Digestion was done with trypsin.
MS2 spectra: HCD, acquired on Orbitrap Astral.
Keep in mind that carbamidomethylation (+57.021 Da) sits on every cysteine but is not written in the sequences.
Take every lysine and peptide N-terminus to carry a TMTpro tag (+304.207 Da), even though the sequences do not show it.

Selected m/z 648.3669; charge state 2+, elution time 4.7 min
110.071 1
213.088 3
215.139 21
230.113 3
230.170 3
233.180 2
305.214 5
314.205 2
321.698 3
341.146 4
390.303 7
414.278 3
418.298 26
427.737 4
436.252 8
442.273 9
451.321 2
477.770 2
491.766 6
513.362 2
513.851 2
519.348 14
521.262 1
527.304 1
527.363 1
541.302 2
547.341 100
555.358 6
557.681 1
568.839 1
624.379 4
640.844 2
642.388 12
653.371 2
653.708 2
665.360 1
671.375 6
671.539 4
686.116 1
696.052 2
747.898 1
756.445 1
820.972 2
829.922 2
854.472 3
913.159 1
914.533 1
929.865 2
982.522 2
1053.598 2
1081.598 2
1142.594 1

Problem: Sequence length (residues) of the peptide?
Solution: The peptide has 9 residues.

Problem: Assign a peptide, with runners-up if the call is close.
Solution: HISPDQVPV
Estimated probability: 98%
Next best: none

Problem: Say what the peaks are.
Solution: 215.14 = y2, 314.21 = y3, 442.27 = b1, 555.36 = b2, 642.39 = b3, 854.47 = b5, 427.74 = b5 2+, 982.52 = b6, 491.77 = b6 2+, 1081.60 = b7, 541.30 = b7 2+, 624.38 = b3-H2O, 414.28 = a1, 527.36 = a2, 1053.60 = a7, 341.15 = int. PDQ, 110.07 = imm H, 305.21 = cleaved tag

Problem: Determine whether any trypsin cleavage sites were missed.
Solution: Missed sites: 0.